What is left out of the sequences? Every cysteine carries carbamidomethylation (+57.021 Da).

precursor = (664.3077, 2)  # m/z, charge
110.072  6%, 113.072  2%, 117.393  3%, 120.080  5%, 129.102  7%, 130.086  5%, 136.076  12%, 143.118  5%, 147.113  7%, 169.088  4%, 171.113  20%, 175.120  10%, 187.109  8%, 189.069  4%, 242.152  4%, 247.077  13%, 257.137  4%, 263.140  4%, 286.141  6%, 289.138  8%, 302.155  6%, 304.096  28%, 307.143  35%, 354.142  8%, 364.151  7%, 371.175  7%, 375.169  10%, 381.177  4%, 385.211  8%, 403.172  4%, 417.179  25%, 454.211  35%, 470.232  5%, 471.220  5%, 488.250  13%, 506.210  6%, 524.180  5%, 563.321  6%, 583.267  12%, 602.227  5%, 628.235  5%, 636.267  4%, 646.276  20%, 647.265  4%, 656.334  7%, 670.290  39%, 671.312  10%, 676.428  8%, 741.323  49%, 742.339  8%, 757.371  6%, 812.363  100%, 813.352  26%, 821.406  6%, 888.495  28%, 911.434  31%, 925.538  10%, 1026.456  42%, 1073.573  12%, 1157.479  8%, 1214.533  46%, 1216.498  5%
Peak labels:
812.36: y7
741.32: y6
1214.53: y11
1026.46: y9
670.29: y5
454.21: y3
307.14: y2
911.43: y8
304.10: internal GMD
417.18: b4
171.11: b2
247.08: internal MD
1157.48: y10
147.11: y1
364.15: internal SEF
129.10: y1-H2O
302.16: b3
286.14: internal DVA
524.18: internal SEFC
130.09: y1-NH3
120.08: imm(F)
143.12: a2
189.07: internal GM
242.15: internal VAA
Shortlist:
1) IGMDVAASEFCK - 0.99
Modified residues: only the fixed ones; Elemental formula: C56H90N14O19S2; Theoretical neutral mass: 1326.5948 Da; Precursor error: +4.5 ppm; Intensity explained: 63%; Bond coverage: 10 of 11; Residues the ladder does not order: S8-E9

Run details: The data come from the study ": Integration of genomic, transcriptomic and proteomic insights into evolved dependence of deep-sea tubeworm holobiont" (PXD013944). Metaproteomic profiling of the symbiont-bearing trophosome of a methane-seep tubeworm, integrated with symbiont genome and holobiont transcriptome data, to study host-symbiont interdependence. Trophosome tissue from three individuals served as replicates; there are no experimental treatment groups. Trophosome proteins extracted, separated by SDS-PAGE, in-gel trypsin digested; LC-MS/MS on LTQ Orbitrap; Mascot search against host and symbiont databases, emPAI quantitation. Experimental condition: organism: Paraescarpia echinospica with endosymbiont; material: trophosome; setting: deep-sea cold seep. Digestion of the proteins employed trypsin. The mass spectrometer used for acquisition was LTQ Orbitrap.